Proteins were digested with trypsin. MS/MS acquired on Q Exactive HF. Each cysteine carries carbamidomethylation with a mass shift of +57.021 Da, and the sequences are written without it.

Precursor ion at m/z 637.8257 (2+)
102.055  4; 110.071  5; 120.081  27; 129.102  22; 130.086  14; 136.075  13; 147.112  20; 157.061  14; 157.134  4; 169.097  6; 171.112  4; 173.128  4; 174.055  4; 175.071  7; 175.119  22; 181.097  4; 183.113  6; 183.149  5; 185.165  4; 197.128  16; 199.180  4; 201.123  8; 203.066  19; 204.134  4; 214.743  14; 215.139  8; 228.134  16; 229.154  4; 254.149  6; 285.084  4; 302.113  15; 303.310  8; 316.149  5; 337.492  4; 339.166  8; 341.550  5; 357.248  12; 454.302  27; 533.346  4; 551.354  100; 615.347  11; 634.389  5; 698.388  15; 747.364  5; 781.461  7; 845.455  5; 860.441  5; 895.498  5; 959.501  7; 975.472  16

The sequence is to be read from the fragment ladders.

With a charge of 2+, the precursor at m/z 637.8257 amounts to 1273.637 Da as a neutral molecule.

Starting from water plus a proton (19.018), the y series reads from the C-terminus:
y1 147.112: +128.094 = K
y3 357.248: +210.136 = perhaps L/I + P (order unknown)
y4 454.302: +97.054 = P
y5 551.354: +97.052 = P
y6 698.388: +147.034 = M(+15.99)
y7 845.455: +147.067 = F
y8 959.501: +114.046 = N
End of the y ladder to MH+: 315.14 = a gap of unknown composition

Stepping through the b ions from the N-terminus, beginning from a proton (1.007):
b2 203.066: +202.059 = perhaps A + M, or D + S (order unknown)
b3 316.149: +113.083 = L/I

Combined: <202.059>LNFM(+15.99)PP<210.136>K. These steps give only the mass of each gap. Each L may be isoleucine.

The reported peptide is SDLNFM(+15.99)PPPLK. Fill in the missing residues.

202.059 = SD (calculated 202.059)
210.136 = PL (calculated 210.137)
Calculated mass 1273.638 Da; observed 1273.637 Da.

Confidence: confident, 99%
Interpreted peaks:
imm F: 120.081
y1-18: 129.102
y1-17: 130.086
y1: 147.112
a2: 175.071
b2: 203.066
LN internal: 228.134
b3: 316.149
y3: 357.248
y4: 454.302
y5: 551.354
y6-64: 634.389
y6: 698.388
y7-64: 781.461
y7: 845.455
y8-64: 895.498
y8: 959.501